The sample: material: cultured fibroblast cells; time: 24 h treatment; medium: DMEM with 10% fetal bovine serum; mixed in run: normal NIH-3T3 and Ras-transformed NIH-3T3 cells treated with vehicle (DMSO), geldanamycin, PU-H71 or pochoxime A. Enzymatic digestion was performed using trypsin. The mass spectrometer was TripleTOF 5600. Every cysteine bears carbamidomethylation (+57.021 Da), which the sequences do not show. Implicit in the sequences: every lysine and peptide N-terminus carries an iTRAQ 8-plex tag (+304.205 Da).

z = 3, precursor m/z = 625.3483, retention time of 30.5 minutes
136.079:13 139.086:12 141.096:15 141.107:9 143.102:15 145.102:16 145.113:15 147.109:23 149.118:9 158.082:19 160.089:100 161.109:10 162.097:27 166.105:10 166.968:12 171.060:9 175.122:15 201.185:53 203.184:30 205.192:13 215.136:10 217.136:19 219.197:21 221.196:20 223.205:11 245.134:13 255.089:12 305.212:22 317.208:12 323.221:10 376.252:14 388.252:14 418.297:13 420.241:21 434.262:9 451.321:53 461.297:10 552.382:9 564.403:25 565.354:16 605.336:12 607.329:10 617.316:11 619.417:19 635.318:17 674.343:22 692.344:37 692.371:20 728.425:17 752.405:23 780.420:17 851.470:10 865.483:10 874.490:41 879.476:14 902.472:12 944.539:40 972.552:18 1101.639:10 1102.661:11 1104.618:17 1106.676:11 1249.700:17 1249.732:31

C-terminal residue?
K = lysine.

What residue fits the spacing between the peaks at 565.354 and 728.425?
A gap of 163.071 fits tyrosine (Y), residue mass 163.063.

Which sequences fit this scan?
DSQGPLPFYNK, 99%

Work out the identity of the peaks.
305.212 intact tag, 420.241 b1, 451.321 y1, 565.354 y2, 607.329 a3, 617.316 b3-H2O, 635.318 b3, 674.343 b4-H2O, 692.344 b4, 728.425 y3, 874.490 a6, 902.472 b6, 972.552 y5

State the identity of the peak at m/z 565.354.
m/z 565.354 is identified as y2, representing the last 2 residues (NK), charge 1+.

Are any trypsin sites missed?
There are none.